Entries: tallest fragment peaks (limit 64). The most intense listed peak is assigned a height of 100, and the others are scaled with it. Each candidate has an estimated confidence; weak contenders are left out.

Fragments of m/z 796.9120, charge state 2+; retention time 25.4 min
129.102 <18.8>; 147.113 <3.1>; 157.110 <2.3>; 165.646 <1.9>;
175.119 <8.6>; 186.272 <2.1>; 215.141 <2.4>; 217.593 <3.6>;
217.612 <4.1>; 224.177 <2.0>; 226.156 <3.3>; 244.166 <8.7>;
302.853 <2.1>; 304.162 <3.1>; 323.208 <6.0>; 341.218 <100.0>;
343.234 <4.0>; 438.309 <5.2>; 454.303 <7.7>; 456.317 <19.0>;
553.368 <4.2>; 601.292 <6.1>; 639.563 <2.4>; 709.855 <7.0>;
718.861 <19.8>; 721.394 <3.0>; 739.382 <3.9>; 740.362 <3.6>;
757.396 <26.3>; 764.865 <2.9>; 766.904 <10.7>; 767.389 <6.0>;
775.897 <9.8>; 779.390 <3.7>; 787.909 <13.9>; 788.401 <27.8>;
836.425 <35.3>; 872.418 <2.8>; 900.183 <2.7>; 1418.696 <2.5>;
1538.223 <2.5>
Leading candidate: RGPLPAEDPAREER
Match confidence: 90%
Chemical formula: C66H109N23O23
Monoisotopic mass: 1591.8067 Da
Error: +1.7 ppm
Matched intensity: 40%
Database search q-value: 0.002
Protein match: Plectin (Plec, Q9QXS1)
Residues: 130-143
Protein's organism: Mus musculus
Precursor neutral mass: 1591.809 Da
Residues the ladder does not order: G2-E7, P9-E12
Explained peaks:
129.102 <18.8> ?; 147.113 <3.1> ?; 157.110 <2.3> y1-18; 165.646 <1.9> ?;
175.119 <8.6> y1; 186.272 <2.1> ?; 215.141 <2.4> ?; 217.593 <3.6> ?;
217.612 <4.1> ?; 224.177 <2.0> ?; 226.156 <3.3> ?; 244.166 <8.7> ?;
302.853 <2.1> ?; 304.162 <3.1> y2; 323.208 <6.0> ?; 341.218 <100.0> ?;
343.234 <4.0> ?; 438.309 <5.2> ?; 454.303 <7.7> ?; 456.317 <19.0> ?;
553.368 <4.2> ?; 601.292 <6.1> ?; 639.563 <2.4> ?; 709.855 <7.0> b13^2;
718.861 <19.8> y13^2; 721.394 <3.0> b7; 739.382 <3.9> y6-18; 740.362 <3.6> y6-17;
757.396 <26.3> y6; 764.865 <2.9> ?; 766.904 <10.7> ?; 767.389 <6.0> ?;
775.897 <9.8> ?; 779.390 <3.7> ?; 787.909 <13.9> prec-18^2; 788.401 <27.8> prec-17^2;
836.425 <35.3> b8; 872.418 <2.8> y7; 900.183 <2.7> ?; 1418.696 <2.5> b13;
1538.223 <2.5> ?

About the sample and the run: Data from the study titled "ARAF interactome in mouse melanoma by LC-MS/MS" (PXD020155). The sample is from Mus musculus. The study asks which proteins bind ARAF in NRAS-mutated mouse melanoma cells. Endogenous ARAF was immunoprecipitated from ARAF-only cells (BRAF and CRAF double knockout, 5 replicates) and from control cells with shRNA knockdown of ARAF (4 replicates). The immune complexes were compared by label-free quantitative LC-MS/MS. Sample details: strain: NRAS-mutated mouse melanoma cells; material: cultured melanoma cells; medium: HAM F-12 with 10% fetal bovine serum; extract: anti-ARAF immunoprecipitation, on-bead tryptic digest. Digest: trypsin. Fragment spectra were generated by HCD and measured on Q Exactive HF-X.